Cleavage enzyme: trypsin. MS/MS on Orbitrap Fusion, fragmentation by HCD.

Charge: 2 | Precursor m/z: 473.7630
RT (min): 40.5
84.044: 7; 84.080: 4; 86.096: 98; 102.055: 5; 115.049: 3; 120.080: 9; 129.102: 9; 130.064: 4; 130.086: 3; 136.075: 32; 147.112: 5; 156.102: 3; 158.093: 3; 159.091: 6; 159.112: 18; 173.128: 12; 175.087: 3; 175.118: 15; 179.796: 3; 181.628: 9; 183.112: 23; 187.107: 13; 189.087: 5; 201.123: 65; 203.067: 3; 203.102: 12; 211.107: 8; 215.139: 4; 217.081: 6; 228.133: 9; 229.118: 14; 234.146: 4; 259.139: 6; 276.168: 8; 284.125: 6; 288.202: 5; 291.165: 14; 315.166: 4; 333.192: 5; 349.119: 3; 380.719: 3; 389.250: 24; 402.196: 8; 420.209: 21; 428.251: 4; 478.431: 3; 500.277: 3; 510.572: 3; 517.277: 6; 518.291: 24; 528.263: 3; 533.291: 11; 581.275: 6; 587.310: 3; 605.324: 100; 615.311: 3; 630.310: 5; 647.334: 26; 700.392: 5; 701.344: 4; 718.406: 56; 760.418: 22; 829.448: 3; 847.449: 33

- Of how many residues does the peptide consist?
  8 residues.

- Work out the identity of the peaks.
  E-H2O immonium (84.044), L/I immonium (86.096), a1+ (102.055), y1-NH3+ (158.093), y1+ (175.118), int SE-CO (189.087), a2+ (201.123), b2-H2O+ (211.107), int IT (215.139), int SE (217.081), b2+ (229.118), y2-NH3+ (259.139), y2+ (276.168), y3+ (389.250), y4-H2O+ (500.277), y4+ (518.291), y5-H2O+ (587.310), y5+ (605.324), y6-H2O+ (700.392), y6+ (718.406)

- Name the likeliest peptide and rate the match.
  EVISEITR, confident, 99%

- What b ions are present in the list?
  b2.

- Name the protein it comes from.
  CYP706A6 (AXX17_At4g13850, A0A178V0L4), residues 216 to 223; it is shared, with other genes numbering 6.

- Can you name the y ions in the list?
  y1, y2, y3, y4, y5 and y6.